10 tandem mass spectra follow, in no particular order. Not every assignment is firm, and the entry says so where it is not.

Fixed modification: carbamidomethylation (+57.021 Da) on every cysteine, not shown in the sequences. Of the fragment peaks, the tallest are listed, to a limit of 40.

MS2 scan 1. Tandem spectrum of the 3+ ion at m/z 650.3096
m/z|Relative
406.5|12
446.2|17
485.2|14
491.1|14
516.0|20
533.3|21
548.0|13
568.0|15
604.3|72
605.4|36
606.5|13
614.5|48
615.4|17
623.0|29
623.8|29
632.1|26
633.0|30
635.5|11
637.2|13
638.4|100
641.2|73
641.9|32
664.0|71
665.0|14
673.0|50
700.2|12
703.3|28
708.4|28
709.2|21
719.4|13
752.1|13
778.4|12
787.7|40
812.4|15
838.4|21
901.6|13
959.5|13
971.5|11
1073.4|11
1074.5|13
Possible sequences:
#1 HVM[Oxidation]WGNAFANTVASANNK via the M+1 peak | 98%
Monoisotopic mass: 1946.9057 Da; Neutral mass: 1947.907 Da (M+1 peak); Order taken from the database: H1-A7, N10-T11
Peak assignments: y6 at 604.3; b12-H2O++ at 664.0; b12++ at 673.0; b11-H2O++ at 614.5; b15++ at 787.7; y6 isotope at 605.4; y7 at 703.3; b13++ at 708.4; y5 at 533.3; b9++ at 516.0; y4 at 446.2; b7 at 812.4; b17++ at 901.6; b8 at 959.5; b14++ at 752.1; b15-H2O++ at 778.4

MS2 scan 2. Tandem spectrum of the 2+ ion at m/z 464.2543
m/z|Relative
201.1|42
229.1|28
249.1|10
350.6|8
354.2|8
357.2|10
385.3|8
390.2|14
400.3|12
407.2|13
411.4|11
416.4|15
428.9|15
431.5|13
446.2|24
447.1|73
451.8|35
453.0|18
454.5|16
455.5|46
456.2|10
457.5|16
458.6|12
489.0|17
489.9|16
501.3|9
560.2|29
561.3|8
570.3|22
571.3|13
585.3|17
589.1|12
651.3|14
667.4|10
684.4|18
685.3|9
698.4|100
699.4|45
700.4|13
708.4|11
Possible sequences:
#1 DIQYFLK via the M+1 peak | 90%
Monoisotopic mass: 925.4909 Da; Neutral mass: 926.494 Da (M+1 peak); Order taken from the database: D1-I2, L6-K7
Peak assignments: y5 at 698.4; y5 isotope at 699.4; a2 at 201.1; b2 at 229.1; y4 at 570.3; y3-NH3 at 390.2; y3 at 407.2; b5 at 667.4; b3 at 357.2

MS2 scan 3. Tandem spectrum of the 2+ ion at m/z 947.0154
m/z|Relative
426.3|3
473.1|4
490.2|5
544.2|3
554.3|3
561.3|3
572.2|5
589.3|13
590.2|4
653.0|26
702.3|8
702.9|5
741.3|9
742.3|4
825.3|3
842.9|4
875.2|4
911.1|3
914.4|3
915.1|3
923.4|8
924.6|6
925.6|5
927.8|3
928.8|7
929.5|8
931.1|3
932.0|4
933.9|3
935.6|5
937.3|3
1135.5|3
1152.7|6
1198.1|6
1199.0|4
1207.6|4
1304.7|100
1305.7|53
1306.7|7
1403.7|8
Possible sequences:
#1 NN[Deamidated]LFVPGPVNVPEQVLR | 75%
#2 N[Deamidated]NLFVPGPVNVPEQVLR | 10%
Neutral mass: 1892.016 Da
Peak assignments for the leading candidate: y12 at 1304.7; y12 isotope at 1305.7; y12++ at 653.0; b5 at 589.3; y6 at 741.3; y13 at 1403.7; y13++ at 702.3; b11 at 1152.7; b5-NH3 at 572.2; b4 at 490.2; y11 at 1207.6; y6 isotope at 742.3; b4-NH3 at 473.1; b5 isotope at 590.2; a5 at 561.3; b11-NH3 at 1135.5

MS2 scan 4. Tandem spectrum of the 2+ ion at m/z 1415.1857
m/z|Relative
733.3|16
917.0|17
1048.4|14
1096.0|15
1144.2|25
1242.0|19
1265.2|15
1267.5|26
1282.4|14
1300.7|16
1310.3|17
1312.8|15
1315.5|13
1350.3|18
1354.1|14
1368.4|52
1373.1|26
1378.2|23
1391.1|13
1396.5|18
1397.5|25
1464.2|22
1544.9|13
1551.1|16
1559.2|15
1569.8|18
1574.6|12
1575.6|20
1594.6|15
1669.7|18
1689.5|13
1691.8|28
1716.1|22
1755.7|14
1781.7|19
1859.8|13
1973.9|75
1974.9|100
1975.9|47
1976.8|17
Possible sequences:
#1 DLAAGSNILPADGNMEIVQADVTEGAEK via the M+1 peak | 60%
Neutral mass: 2828.357 Da (M+1 peak)
Peak assignments: y19 isotope at 1974.9; y19 at 1973.9; b18 at 1781.7; b16 at 1569.8; y7 at 733.3; y26++ at 1300.7; y25++ at 1265.2; y18-NH3 at 1859.8

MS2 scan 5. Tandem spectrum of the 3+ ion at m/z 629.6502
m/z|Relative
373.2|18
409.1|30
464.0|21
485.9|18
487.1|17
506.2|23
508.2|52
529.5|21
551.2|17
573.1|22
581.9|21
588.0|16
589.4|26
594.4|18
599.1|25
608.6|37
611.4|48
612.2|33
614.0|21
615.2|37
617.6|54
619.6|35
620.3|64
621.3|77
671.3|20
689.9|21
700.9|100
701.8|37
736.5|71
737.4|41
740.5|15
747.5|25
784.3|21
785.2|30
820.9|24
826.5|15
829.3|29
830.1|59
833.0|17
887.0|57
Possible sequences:
#1 IDGEAPDKPLDNIVM[Oxidation]SR via the M+1 peak | 99%
Monoisotopic mass: 1884.9251 Da; Neutral mass: 1885.929 Da (M+1 peak); Order taken from the database: G3-E4, P6-K8, P9-N12, M15-R17
Peak assignments: y12++ at 700.9; y5 at 621.3; y13++ at 736.5; y16++ at 887.0; y4 at 508.2; y3 at 409.1; y15++ at 829.3; b13++ at 689.9; b8 at 826.5

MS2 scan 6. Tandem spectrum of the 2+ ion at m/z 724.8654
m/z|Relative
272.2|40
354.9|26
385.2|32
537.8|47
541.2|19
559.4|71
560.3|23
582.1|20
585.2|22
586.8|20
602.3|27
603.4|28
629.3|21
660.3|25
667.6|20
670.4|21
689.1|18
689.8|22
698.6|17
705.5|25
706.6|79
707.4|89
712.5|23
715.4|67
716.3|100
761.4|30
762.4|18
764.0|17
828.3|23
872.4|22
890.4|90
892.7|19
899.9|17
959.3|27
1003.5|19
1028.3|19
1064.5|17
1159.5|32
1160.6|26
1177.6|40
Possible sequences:
#1 GTAESIETTSSLPR | 99%
Monoisotopic mass: 1447.7155 Da; Error: +0.5 ppm; Neutral mass: 1447.716 Da; Order taken from the database: G1-S5, P13-R14
Peak assignments: precursor-H2O++ at 716.3; y8 at 890.4; y5 at 559.4; b12 at 1177.6; y2 at 272.2; y3 at 385.2; b12-H2O at 1159.5; y7 at 761.4; b12-H2O isotope at 1160.6; y6 at 660.3; y5 isotope at 560.3; b9-H2O at 872.4; b7-H2O at 670.4; y9 at 1003.5; y7 isotope at 762.4; b11 at 1064.5

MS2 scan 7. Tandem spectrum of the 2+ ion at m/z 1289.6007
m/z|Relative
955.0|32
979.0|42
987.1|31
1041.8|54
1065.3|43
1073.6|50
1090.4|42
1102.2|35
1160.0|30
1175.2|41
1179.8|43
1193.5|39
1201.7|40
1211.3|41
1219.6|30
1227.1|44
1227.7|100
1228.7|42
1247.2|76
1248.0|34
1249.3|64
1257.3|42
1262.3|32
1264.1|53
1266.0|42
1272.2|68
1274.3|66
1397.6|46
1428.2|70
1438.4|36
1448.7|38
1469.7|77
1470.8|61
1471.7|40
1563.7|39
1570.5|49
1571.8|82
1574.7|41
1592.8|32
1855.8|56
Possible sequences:
#1 SVSIDGYADVTPYSEEALM[Oxidation]EAVSK via the M+1 peak | 60%
Neutral mass: 2577.187 Da (M+1 peak)
Peak assignments: y13 at 1469.7; y13 isotope at 1470.8; y17 at 1855.8; y14 at 1570.5

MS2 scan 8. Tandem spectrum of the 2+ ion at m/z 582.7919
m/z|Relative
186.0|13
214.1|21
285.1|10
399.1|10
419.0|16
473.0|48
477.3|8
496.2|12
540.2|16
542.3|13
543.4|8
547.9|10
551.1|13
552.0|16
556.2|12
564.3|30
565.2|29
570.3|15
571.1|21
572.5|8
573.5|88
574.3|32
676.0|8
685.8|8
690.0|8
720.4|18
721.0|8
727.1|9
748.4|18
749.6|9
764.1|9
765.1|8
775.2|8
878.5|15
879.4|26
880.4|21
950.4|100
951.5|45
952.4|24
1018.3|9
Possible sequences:
#1 NVAMSDASLQK via the M+1 peak | 55%
Neutral mass: 1163.569 Da (M+1 peak)
Peak assignments: y9 at 950.4; precursor-H2O++ at 573.5; y9 isotope at 951.5; y8 at 879.4; b2 at 214.1; y7 at 748.4; a2 at 186.0; b3 at 285.1; b4-NH3 at 399.1; y7 isotope at 749.6

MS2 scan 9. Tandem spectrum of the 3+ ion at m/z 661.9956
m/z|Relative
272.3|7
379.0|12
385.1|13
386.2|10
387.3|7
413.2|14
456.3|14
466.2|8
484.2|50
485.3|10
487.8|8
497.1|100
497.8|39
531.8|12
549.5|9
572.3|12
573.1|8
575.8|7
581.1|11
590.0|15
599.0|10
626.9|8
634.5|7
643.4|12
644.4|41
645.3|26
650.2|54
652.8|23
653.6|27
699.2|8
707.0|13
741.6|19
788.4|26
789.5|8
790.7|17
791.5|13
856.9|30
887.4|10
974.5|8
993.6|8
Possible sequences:
#1 EANKAENGPVSVDTSVNPR | 99%
Monoisotopic mass: 1982.9657 Da; Error: -0.4 ppm; Neutral mass: 1982.965 Da; Order taken from the database: E1-E6, N7-P9, D13-T14, P18-R19
Peak assignments: b17++ at 856.9; y7 at 788.4; b15-H2O++ at 741.6; b9++ at 456.3; b14++ at 707.0; y5 at 572.3; b6 at 643.4; y8 at 887.4; y4 at 485.3; b12++ at 599.0; y3 at 386.2; b11++ at 549.5; y7 isotope at 789.5; y9++ at 487.8; y9 at 974.5; b10-NH3 at 993.6; y2 at 272.3

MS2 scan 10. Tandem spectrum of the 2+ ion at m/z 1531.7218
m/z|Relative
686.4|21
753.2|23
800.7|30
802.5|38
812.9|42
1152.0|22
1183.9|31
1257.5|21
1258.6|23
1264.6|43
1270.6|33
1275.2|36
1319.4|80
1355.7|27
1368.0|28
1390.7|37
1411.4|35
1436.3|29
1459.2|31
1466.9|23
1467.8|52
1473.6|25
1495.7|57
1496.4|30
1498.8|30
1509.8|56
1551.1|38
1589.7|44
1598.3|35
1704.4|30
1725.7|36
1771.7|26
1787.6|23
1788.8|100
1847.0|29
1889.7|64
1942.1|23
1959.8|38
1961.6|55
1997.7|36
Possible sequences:
#1 SPTDLFPASWATGTYFGSQCSDQGLLVR via the M+1 peak | 55%
Neutral mass: 3061.429 Da (M+1 peak)
Peak assignments: y12 at 1319.4; y18 at 1959.8; a17 at 1771.7; y16 at 1787.6; b12-NH3 at 1257.5

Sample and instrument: Material from Ceratopteris richardii was analysed. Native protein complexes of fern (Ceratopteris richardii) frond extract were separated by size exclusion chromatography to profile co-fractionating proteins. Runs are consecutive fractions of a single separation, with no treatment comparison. Enzyme used for proteolysis: trypsin. Instrument of acquisition: Orbitrap Fusion. Fragment masses are of low resolution, good to about 0.5 m/z.